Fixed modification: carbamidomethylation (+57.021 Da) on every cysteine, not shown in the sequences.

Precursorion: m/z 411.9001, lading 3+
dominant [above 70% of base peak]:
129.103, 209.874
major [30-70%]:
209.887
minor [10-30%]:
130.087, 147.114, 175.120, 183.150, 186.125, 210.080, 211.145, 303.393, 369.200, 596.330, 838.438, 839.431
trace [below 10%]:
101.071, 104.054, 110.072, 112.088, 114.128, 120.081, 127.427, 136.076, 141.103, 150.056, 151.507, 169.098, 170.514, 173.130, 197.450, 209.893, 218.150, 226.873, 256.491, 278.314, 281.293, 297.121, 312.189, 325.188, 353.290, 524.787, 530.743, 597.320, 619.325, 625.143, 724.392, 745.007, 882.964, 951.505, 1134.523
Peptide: GKPINQGGIHGR
ID confidence: near certain, 99%
Modified residues: none
Formula: C52H88N20O15
Precursor mass error: +3.8 ppm
Cleavages seen: 7 of 11
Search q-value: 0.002
Fragment assignments:
m/z 175.120: y1
m/z 369.200: y3
m/z 596.330: y6
m/z 724.392: y7
m/z 838.438: y8
m/z 951.505: y9
m/z 524.787: y10++
m/z 186.125: b2
m/z 169.098: b2-NH3
m/z 101.071: immonium Q
m/z 110.072: immonium H
m/z 112.088: immonium R-NH3

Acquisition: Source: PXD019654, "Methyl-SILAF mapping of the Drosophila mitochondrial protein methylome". The origin of the sample is Drosophila melanogaster. Cleavage enzyme: trypsin. Peptides were fragmented with HCD.